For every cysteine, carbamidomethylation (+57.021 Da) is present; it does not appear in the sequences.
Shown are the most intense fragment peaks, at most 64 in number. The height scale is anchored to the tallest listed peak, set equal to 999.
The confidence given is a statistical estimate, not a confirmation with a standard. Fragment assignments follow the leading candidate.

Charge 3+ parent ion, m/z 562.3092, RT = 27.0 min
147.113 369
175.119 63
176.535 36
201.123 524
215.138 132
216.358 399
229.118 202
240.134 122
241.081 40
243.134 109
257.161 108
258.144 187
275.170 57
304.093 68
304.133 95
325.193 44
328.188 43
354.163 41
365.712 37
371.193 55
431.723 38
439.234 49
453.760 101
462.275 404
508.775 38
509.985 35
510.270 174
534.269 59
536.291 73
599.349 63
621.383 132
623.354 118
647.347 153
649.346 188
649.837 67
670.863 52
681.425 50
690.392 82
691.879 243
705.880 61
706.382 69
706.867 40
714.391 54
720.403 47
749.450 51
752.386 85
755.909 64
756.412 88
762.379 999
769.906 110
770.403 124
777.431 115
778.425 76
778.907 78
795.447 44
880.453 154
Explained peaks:
- 147.113: y1
- 275.170: y2
- 599.349: y5
- 462.275: y8++
- 229.118: b2
- 328.188: b3
- 647.347: b5
- 762.379: b6
- 649.346: b11++
- 705.880: b12++
- 769.906: b13++
- 257.161: y2-H2O
- 258.144: y2-NH3
- 453.760: y8-NH3++
- 670.863: y11-NH3++
- 720.403: y12-NH3++
- 201.123: a2
- 534.269: VYRD internal
- 536.291: PARPN internal
- 706.382: b12++ M+1
- 770.403: b13++ M+1
Match: DLVYRDPARPNIQK
Match probability: 0.99
Next best: none close
Modifications: none; Calculated monoisotopic mass: 1683.9057 Da; Precursor error: +0.1 ppm; Explained intensity: 56%; Backbone bonds with an ion: 8 of 13; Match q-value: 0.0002; Organism: Bos taurus; Precursor neutral mass: 1683.906 Da; Order not fixed by the main ion series: D1-L2, Y4-R5, P7-R9, P10-N11
Likely interfering peptide: LEQEIATYR (2+, m/z 561.79): y1 175.119, b2 243.134, b3 371.193, y4 510.270, y5 623.354, y7 880.453

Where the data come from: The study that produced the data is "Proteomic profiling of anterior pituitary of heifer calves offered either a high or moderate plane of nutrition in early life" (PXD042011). Material from Bos taurus was analysed. Experimental condition: material: anterior pituitary; time: 21 weeks of age. The peptides result from digestion with trypsin. Peptides were fragmented with HCD and the spectra were recorded on Q Exactive HF.